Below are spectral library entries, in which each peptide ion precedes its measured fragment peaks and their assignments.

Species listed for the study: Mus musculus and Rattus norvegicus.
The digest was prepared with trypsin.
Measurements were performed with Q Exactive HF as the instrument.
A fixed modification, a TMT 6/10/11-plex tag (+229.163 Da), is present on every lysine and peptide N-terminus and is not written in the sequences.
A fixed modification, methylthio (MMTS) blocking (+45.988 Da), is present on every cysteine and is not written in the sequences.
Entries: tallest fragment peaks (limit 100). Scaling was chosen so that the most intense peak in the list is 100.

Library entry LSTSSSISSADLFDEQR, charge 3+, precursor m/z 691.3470
110.071,4
115.086,4
116.070,11
120.080,31 = imm F
136.075,16
139.049,3
141.065,4 = int SA-H2O
147.076,10 = int SS-CO
155.117,4
157.060,15 = int SS-H2O
157.108,3 = y1-H2O
158.092,14 = y1-NH3
159.076,13 = int SA
173.127,12 = int SI-CO
173.149,4
175.070,10 = int SS
175.118,38 = y1
183.112,5 = int SI-H2O
188.159,10
201.122,28 = int SI
217.080,8 = int DE-CO
228.097,9
229.117,8 = int DL
230.169,96 = tag ion
233.163,4
240.096,10
245.075,12 = int DE
252.096,5
263.102,5 = int FD
268.139,5
269.123,4
270.144,4
274.102,13 = int SAD
286.150,5 = y2-NH3
300.680,10
303.176,38 = y2
315.258,26 = a1
325.112,4
343.252,40 = b1
345.195,12
361.133,14 = int SSAD
376.273,19
378.706,17
380.249,49
382.257,34
384.262,10
387.711,14
397.181,3
402.288,9 = a2
412.273,5 = b2-H2O
424.239,44
426.247,24
430.284,36 = b2
432.218,34 = y3
444.252,9
453.256,5
473.326,10
477.320,4
496.774,12
503.336,10 = a3
513.321,18 = b3-H2O
530.217,4 = y4-NH3
531.293,5
531.329,32 = b3
539.266,20
541.274,9
543.302,29
547.244,26 = y4
573.304,13
590.368,11 = a4
600.351,19 = b4-H2O
618.362,36 = b4
658.326,23
669.367,11
677.401,15 = a5
682.378,3
687.383,36 = b5-H2O
694.312,60 = y5
702.343,4
705.394,38 = b5
756.402,4
764.430,19 = a6
773.417,5
774.416,73 = b6-H2O
776.377,10
792.425,100 = b6
807.395,41 = y6
887.500,11 = b7-H2O
905.507,27 = b7
922.422,53 = y7
975.526,4
980.460,4
992.542,9 = b8
993.456,22 = y8
1080.493,28 = y9
1131.502,9
1149.510,4 = y10-H2O
1167.523,37 = y10
1244.577,3
1265.641,12 = b11
P(correct): 99%

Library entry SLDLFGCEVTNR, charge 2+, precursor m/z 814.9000
110.071,6
112.086,3 = imm R-NH3
115.086,3
116.070,2
120.080,31 = imm F
122.008,6
158.091,10 = y1-NH3
171.075,2
173.127,7 = int VT-CO
173.148,6
175.118,23 = y1
175.155,1
176.158,3
179.030,2 = int GC-CO
183.112,3 = int VT-H2O
186.152,3
188.159,8
191.549,1
199.070,2
201.122,15 = int VT
205.096,7 = int FG
207.024,6 = int GC
211.106,2
212.101,2
213.086,2
216.096,3 = int TN
225.122,2
229.117,6 = int LD
229.128,2
230.169,52 = tag ion
233.163,4 = int LF-CO
238.080,6
243.148,2
251.050,2 = int CE-CO
254.123,2
255.107,8
256.091,2
261.157,2 = int LF
272.134,17 = y2-NH3
274.116,2
279.046,2 = int CE
287.190,2
289.160,7 = y2
289.206,16 = a1
316.148,7
316.196,2
317.200,25 = b1
336.066,2 = int GCE
356.153,4
373.181,3 = y3-NH3
376.273,2
390.207,2 = y3
401.025,2
402.289,7 = a2
430.283,12 = b2
431.744,2
436.180,3
447.309,7
458.235,2
473.326,4
483.134,2 = int FGCE
489.275,16 = y4
543.287,8
544.307,7
545.310,100 = b3
550.223,4
630.399,3 = a4
632.389,3
658.392,28 = b4
774.912,9
777.468,7 = a5
792.887,3
793.389,3
805.461,14 = b5
805.890,13 = precursor-H2O++
806.395,14 = precursor-H2O++ isotope
824.334,13 = y7
862.478,14 = b6
864.793,2
877.393,2
971.407,12 = y8
1004.512,3
1011.482,7 = b7
1084.484,32 = y9
1140.524,19 = b8
1199.507,8 = y10
1239.591,6 = b9
1312.603,7 = y11
1313.589,4
1399.625,11
1470.663,10
1471.665,25
1473.670,15
1474.672,16
P(correct): 99%

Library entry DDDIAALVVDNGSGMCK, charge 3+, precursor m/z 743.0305
120.080,5
133.060,4
136.075,4
157.133,2 = int IA-CO
159.091,2
167.054,2
171.148,3
172.071,3 = int NG
173.149,3
175.118,3
176.158,3
185.127,3 = int IA
185.164,3 = int LV-CO
186.152,3
187.143,2
188.159,5
212.102,2
213.158,3 = int LV
215.101,2 = int VD
229.165,2
230.076,3 = int DN
230.169,53 = tag ion
242.075,2
247.195,1
273.211,4
284.122,2
287.097,2 = int DNG
299.060,5
301.057,2
301.241,2
315.257,9
329.236,5
339.091,2
343.252,15
345.195,7 = b1
359.026,2
362.222,2
376.273,21 = y1
380.187,13
386.164,2 = int VDNG
388.236,2
415.706,19
427.095,4
429.068,15
429.093,4
429.146,3
442.320,10
443.279,8
447.344,2
460.221,17 = b2
472.248,11
477.247,2
503.264,6
521.782,5
525.270,36 = y2
541.301,8
550.306,4
555.404,7
557.236,2 = b3-H2O
571.363,2
574.245,2
575.248,100 = b3
597.842,2
601.363,6
629.358,11
656.309,10 = y3
660.335,5 = a4
668.487,5
687.336,3
688.331,51 = b4
713.330,27 = y4
714.864,4
715.330,3
731.373,6 = a5
758.370,2
759.368,66 = b5
800.361,12 = y5
802.418,5
829.401,4
830.404,94 = b6
857.382,15 = y6
870.499,8
885.424,3
915.494,3 = a7
942.487,2
943.488,51 = b7
954.400,3 = y7-NH3
971.427,11 = y7
998.555,3
1042.555,18 = b8
1068.440,3 = y8-H2O
1069.427,9 = y8-NH3
1081.598,3
1086.452,15 = y8
1099.604,2
1141.624,4 = b9
1167.515,1 = y9-H2O
1168.498,7 = y9-NH3
1185.521,9 = y9
1256.652,3 = b10
P(correct): 99%

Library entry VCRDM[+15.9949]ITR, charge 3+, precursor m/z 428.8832
110.071,2
112.086,8 = imm R-NH3
113.070,1
115.086,7
116.070,5
120.080,1
122.009,1
135.861,1
136.075,2
136.090,1
144.076,1
157.107,1 = y1-H2O
158.092,7 = y1-NH3
167.080,1
168.374,1
173.148,1
175.118,24 = y1
188.159,2
199.154,3
230.123,2
230.169,29 = tag ion
243.143,2
259.139,7 = y2-NH3
269.122,2
276.165,12 = y2
301.241,13 = a1
302.205,2
317.670,2 = b3++
326.676,11
329.237,10 = b1
339.190,7
344.190,2
352.180,2
359.026,3
361.185,6
362.220,3
372.278,2
375.182,13 = b4++
376.273,3
380.891,6
388.863,3
389.248,9 = y3
401.875,3
407.216,3
407.550,100 = precursor-CH4SO+++
416.701,3
423.874,2
424.544,2
446.236,12
472.285,8 = y4-CH4SO
478.234,2 = b2
495.258,2
513.275,2
532.767,3
533.265,8
587.310,2 = y5-CH4SO
732.335,4 = b4-NH3
P(correct): 99%

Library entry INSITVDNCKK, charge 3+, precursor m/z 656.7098
110.071,4
120.080,6
136.075,2
157.060,1
158.129,2
158.135,2
173.127,3
173.148,5
174.087,2
175.118,3
176.158,3
184.070,2
186.152,8
188.159,14
201.122,1
202.081,3
212.707,1
213.085,2
215.137,1
229.165,2
230.169,100 = tag ion
273.211,6
290.156,2
297.153,2 = int NSI-H2O
315.165,2 = int NSI
315.257,13 = a1
339.231,2
343.252,20 = b1
367.226,6
376.273,15 = y1
430.763,2
441.765,2 = y3++
457.295,10 = b2
473.330,2
498.288,3
498.787,40 = y4++
516.330,8 = a3
526.315,2 = b3-H2O
529.767,2
544.325,12 = b3
624.373,3
624.883,8
626.363,2
629.415,3
630.382,2
634.355,2
637.846,12
642.036,6
646.849,11
651.036,3 = precursor-NH3+++
651.370,11
651.696,6
756.414,3 = y9++
758.457,2 = b5
805.821,3
805.931,2
806.433,2
813.437,6 = y10++
813.937,10 = y10++ isotope
869.974,2
870.481,6
897.488,3
905.498,19
905.997,38
972.551,17 = b7
1210.659,3 = y6
P(correct): 99%